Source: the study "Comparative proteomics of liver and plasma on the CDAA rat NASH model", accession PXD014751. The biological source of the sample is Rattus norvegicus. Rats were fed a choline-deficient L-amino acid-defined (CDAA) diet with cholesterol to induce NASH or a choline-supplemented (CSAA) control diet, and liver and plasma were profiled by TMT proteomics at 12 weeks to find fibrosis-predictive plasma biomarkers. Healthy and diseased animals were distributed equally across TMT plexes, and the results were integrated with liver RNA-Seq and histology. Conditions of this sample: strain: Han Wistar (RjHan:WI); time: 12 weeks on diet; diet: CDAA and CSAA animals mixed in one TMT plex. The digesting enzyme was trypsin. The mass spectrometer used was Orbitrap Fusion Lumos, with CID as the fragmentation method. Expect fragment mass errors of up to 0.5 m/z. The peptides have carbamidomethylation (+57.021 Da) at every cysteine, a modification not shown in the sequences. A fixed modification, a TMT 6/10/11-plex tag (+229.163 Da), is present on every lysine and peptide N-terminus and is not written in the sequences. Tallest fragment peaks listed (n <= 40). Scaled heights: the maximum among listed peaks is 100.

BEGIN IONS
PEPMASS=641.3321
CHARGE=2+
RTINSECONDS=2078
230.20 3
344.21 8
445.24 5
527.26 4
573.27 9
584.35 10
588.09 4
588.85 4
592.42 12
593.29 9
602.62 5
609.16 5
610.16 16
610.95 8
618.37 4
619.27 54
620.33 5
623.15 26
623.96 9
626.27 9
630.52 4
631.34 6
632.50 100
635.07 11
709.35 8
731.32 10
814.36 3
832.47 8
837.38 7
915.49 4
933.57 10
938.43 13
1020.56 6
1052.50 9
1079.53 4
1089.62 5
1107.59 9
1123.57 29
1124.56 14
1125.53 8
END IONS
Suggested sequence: NTQGTTTSSR (0.99)
Modified residues: only the fixed ones; Formula: C47[13C]4H89N16[15N]O21; Precursor error: -2.1 ppm; Intensity explained: 45%; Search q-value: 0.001; Source protein: Microtubule-actin cross-linking factor 1 (Macf1, D3ZHV2); Residues: 1444-1453; Neutral mass: 1280.650 Da; Residues whose order the peaks leave open: none
Marked peaks:
* 709.35 = y7
* 837.38 = y8
* 938.43 = y9
* 344.21 = b1
* 445.24 = b2
* 573.27 = b3
* 630.52 = b4
* 731.32 = b5
* 832.47 = b6
* 933.57 = b7
* 1020.56 = b8
* 1107.59 = b9
* 814.36 = b6-H2O
* 915.49 = b7-H2O
* 1089.62 = b9-H2O
* 1079.53 = a9
* 632.50 = parent-H2O++